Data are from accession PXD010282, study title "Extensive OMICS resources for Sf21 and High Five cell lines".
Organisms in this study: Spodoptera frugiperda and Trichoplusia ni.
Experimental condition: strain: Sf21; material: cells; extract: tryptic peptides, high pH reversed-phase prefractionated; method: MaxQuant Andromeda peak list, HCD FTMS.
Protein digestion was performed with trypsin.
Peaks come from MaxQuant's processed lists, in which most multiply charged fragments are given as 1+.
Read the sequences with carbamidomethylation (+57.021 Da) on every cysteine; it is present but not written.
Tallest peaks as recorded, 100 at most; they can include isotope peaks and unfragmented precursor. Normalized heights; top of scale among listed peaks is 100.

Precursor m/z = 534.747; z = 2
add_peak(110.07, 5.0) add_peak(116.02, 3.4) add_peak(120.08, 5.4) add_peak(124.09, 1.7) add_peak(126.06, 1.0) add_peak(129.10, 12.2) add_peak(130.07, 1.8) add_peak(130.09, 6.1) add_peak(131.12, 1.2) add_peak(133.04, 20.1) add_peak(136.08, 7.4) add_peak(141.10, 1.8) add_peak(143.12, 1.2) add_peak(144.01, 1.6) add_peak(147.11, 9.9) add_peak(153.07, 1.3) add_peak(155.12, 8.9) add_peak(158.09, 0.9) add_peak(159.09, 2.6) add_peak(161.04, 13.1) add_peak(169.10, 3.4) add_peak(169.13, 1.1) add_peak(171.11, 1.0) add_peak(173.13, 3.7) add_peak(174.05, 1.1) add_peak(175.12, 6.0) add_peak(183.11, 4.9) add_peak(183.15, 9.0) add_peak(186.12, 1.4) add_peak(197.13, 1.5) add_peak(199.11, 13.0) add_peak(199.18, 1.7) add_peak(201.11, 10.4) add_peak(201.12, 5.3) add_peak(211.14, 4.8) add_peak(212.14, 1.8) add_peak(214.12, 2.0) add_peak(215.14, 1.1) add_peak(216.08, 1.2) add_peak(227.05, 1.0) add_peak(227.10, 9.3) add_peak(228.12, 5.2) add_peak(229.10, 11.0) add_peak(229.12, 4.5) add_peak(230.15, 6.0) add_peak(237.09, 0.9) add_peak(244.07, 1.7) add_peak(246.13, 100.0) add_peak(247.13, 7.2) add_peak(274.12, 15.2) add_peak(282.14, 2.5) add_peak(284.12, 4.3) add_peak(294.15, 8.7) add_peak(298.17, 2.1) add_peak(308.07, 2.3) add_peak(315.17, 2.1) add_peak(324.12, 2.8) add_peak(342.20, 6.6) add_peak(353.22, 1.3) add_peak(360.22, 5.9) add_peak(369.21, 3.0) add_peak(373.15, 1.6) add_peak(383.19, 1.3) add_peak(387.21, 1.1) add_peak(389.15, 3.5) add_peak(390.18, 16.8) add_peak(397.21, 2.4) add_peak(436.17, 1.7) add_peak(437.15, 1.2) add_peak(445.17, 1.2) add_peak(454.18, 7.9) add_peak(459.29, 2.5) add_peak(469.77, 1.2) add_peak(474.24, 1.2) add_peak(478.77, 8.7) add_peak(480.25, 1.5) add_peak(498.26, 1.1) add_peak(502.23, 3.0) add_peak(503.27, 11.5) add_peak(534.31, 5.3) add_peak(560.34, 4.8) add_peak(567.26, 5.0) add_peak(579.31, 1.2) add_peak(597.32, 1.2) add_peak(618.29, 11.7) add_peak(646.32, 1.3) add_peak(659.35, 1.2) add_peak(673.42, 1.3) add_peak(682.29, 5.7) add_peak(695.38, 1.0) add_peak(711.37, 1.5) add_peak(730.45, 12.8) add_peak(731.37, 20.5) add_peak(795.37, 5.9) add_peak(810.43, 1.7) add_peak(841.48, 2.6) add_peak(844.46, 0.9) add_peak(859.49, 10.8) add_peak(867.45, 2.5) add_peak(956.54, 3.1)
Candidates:
1. CIIDICM(ox)K	99%
PTMs: oxidation on M7
Theoretical neutral mass: 1067.4814 Da
Share of listed intensity explained: 52%
Cleavages seen: 6 of 7
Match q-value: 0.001
Measured neutral mass: 1067.479 Da
Stretches of unproven order: C1-I2
Annotation: 129.10: y1-H2O, 130.09: y1-NH3, 133.04: a1, 147.11: y1, 230.15: y2-CH4SO, 246.13: a2, 247.13: a2 iso1, 274.12: b2, 294.15: y2, 342.20: internal-IID, 387.21: b3, 389.15: internal-DIC, 390.18: y3-CH4SO, 436.17: y3-H2O, 437.15: y3-NH3, 454.18: y3, 474.24: a4, 502.23: b4, 503.27: y4-CH4SO, 567.26: y4, 618.29: y5-CH4SO, 682.29: y5, 731.37: y6-CH4SO, 795.37: y6, 844.46: y7-CH4SO